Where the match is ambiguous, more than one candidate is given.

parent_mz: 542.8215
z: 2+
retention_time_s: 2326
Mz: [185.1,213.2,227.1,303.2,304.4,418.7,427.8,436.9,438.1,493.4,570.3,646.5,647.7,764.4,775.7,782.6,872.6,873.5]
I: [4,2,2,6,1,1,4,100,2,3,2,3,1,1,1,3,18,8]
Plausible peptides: {"VLPETLEKR": "very strong, 99%"}
PTMs: none
Calculated monoisotopic mass: 1083.6288 Da
Error: -0.3 ppm
Matched intensity: 93%
Bond coverage: 4 of 8
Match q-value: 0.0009
Order not fixed by the main ion series: P3-E4, T5-E7, K8-R9
Peak annotations: 185.1: a2, 213.2: b2, 303.2: y2, 427.8: y7-H2O++, 436.9: y7++, 493.4: y8++, 646.5: y5, 782.6: b7, 872.6: y7, 873.5: y7 isotope

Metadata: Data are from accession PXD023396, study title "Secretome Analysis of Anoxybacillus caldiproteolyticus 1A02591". Taxonomy: Thermaerobacillus caldiproteolyticus. Experimental condition: strain: 1A02591; material: culture supernatant (secretome); medium: casein medium (0.3% casein, 0.2% yeast extract, artificial seawater, pH 7.5); time: 12 h growth at 55°C; extract: TCA/acetone precipitated proteins, trypsin digest; genome: JAEILW000000000. For digestion, trypsin was used. Spectra were acquired by CID fragmentation; the instrument was LTQ Orbitrap Elite. Fragment m/z values are accurate only to about 0.5.